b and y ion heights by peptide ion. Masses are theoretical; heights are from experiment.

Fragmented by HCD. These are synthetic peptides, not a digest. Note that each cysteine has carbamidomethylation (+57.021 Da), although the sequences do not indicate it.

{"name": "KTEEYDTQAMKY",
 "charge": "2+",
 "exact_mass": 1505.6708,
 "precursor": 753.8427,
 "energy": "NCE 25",
 "Mz": [182.081, 230.150, 310.176, 359.193, 441.217, 488.235, 498.219, 512.254, 533.738, 640.312, 651.298, 663.306, 689.795, 741.360, 766.325, 856.387, 867.373, 995.432, 1019.450, 1066.469, 1148.493, 1197.509, 1277.535, 1325.604, 1378.583],
 "relInt": [4, 12, 70, 7, 20, 9, 7, 14, 16, 4, 9, 12, 2, 29, 32, 14, 7, 18, 18, 59, 16, 100, 25, 4, 41],
 "assignment": ["y1", "b2", "y2", "b3", "y3", "b4", "b8(2+)", "y4", "b9(2+)", "y5", "b5", "b11(2+)", "y11(2+)", "y6", "b6", "y7", "b7", "b8", "y8", "b9", "y9", "b10", "y10", "b11", "y11"]}

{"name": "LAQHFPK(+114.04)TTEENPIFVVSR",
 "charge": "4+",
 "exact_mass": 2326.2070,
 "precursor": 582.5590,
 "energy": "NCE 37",
 "Mz": [175.119, 185.128, 262.151, 313.187, 361.219, 450.246, 460.288, 597.314, 607.356, 634.325, 694.367, 698.846, 720.440, 755.868, 804.394, 817.493, 936.505],
 "relInt": [13, 5, 5, 3, 14, 8, 19, 19, 100, 2, 2, 3, 6, 4, 2, 5, 3],
 "assignment": ["y1", "b2", "y2", "b3", "y3", "b4", "y4", "b5", "y5", "b10(2+)", "b6", "b11(2+)", "y6", "b12(2+)", "b13(2+)", "y7", "b7"]}

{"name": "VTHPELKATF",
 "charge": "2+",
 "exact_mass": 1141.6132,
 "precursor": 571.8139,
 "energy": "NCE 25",
 "Mz": [166.086, 201.123, 267.134, 338.182, 339.184, 403.226, 438.751, 466.266, 471.756, 489.274, 522.280, 564.278, 579.350, 677.362, 708.393, 805.457, 876.494, 942.504, 977.541],
 "relInt": [11, 4, 17, 57, 6, 4, 4, 5, 86, 24, 13, 3, 4, 5, 2, 100, 11, 6, 3],
 "assignment": ["y1", "b2", "y2", "b3", "b6(2+)", "y7(2+)", "b8(2+)", "y4", "y8(2+)", "b9(2+)", "y9(2+)", "b5", "y5", "b6", "y6", "b7", "b8", "y8", "b9"]}

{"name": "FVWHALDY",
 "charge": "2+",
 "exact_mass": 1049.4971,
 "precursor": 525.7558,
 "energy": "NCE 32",
 "Mz": [182.081, 247.144, 285.645, 297.108, 321.163, 433.223, 435.219, 570.282, 618.288, 641.319, 754.404, 804.367, 869.430, 903.436],
 "relInt": [100, 23, 3, 46, 3, 4, 4, 23, 21, 50, 14, 48, 36, 13],
 "assignment": ["y1", "b2", "b4(2+)", "y2", "b5(2+)", "b3", "b7(2+)", "b4", "y5", "b5", "b6", "y6", "b7", "y7"]}

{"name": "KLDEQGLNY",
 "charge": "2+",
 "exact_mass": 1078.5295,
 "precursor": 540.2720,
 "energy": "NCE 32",
 "Mz": [182.081, 242.186, 296.124, 307.661, 336.172, 357.213, 392.714, 486.256, 614.314, 671.336, 723.331, 784.420, 898.463],
 "relInt": [99, 6, 48, 8, 9, 16, 2, 11, 18, 100, 3, 83, 58],
 "assignment": ["y1", "b2", "y2", "b5(2+)", "b6(2+)", "b3", "b7(2+)", "b4", "b5", "b6", "y6", "b7", "b8"]}

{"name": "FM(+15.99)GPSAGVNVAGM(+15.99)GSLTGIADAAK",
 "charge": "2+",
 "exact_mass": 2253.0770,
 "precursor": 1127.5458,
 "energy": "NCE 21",
 "Mz": [607.254, 951.983, 980.494, 1207.599, 1278.636, 1491.747, 1647.837],
 "relInt": [20, 20, 100, 40, 40, 40, 20],
 "assignment": ["b6", "y21(2+)", "y22(2+)", "y13", "y14", "y16", "y18"]}

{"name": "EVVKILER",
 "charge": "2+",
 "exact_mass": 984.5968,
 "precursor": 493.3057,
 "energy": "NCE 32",
 "Mz": [175.119, 229.118, 304.162, 328.187, 329.716, 379.250, 417.246, 428.784, 530.330, 569.366, 658.425, 757.493],
 "relInt": [25, 45, 9, 5, 29, 31, 48, 11, 100, 4, 99, 77],
 "assignment": ["y1", "b2", "y2", "b3", "y5(2+)", "y6(2+)", "y3", "y7(2+)", "y4", "b5", "y5", "y6"]}

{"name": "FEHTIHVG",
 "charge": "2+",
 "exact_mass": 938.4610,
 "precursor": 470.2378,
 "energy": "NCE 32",
 "Mz": [175.108, 277.118, 312.167, 332.182, 383.188, 396.704, 414.177, 425.251, 432.722, 515.225, 526.298, 628.309, 663.357, 765.368, 792.400],
 "relInt": [71, 27, 73, 89, 100, 11, 28, 20, 6, 39, 38, 40, 51, 46, 9],
 "assignment": ["y2", "b2", "y3", "y6(2+)", "b6(2+)", "y7(2+)", "b3", "y4", "b7(2+)", "b4", "y5", "b5", "y6", "b6", "y7"]}

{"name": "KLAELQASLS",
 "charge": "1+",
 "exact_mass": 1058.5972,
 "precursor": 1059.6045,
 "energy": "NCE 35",
 "Mz": [219.134, 242.186, 313.223, 377.203, 442.266, 505.262, 555.350, 618.346, 683.409, 754.446, 841.478, 954.562],
 "relInt": [6, 19, 40, 4, 37, 9, 100, 4, 73, 76, 56, 42],
 "assignment": ["y2", "b2", "b3", "y4", "b4", "y5", "b5", "y6", "b6", "b7", "b8", "b9"]}

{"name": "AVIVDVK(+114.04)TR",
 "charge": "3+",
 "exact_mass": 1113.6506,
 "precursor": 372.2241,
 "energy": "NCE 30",
 "Mz": [171.113, 175.119, 276.167, 284.197, 309.190, 366.704, 416.238, 518.305, 617.373, 732.400, 831.468],
 "relInt": [22, 9, 19, 5, 4, 1, 3, 30, 29, 100, 30],
 "assignment": ["b2", "y1", "y2", "b3", "y4(2+)", "y5(2+)", "y6(2+)", "y3", "y4", "y5", "y6"]}

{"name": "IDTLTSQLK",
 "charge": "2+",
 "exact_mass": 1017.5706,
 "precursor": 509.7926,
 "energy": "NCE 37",
 "Mz": [147.113, 229.118, 260.197, 330.166, 388.255, 475.287, 576.335, 689.419, 759.388, 790.467, 905.494],
 "relInt": [25, 69, 32, 25, 14, 46, 100, 31, 2, 64, 62],
 "assignment": ["y1", "b2", "y2", "b3", "y3", "y4", "y5", "y6", "b7", "y7", "y8"]}

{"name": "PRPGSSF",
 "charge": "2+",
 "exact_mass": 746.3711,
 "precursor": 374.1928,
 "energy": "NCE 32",
 "Mz": [166.086, 253.118, 254.161, 408.235, 494.225, 495.267, 582.299, 650.326],
 "relInt": [100, 20, 58, 25, 9, 33, 35, 5],
 "assignment": ["y1", "y2", "b2", "b4", "y5", "b5", "b6", "y6"]}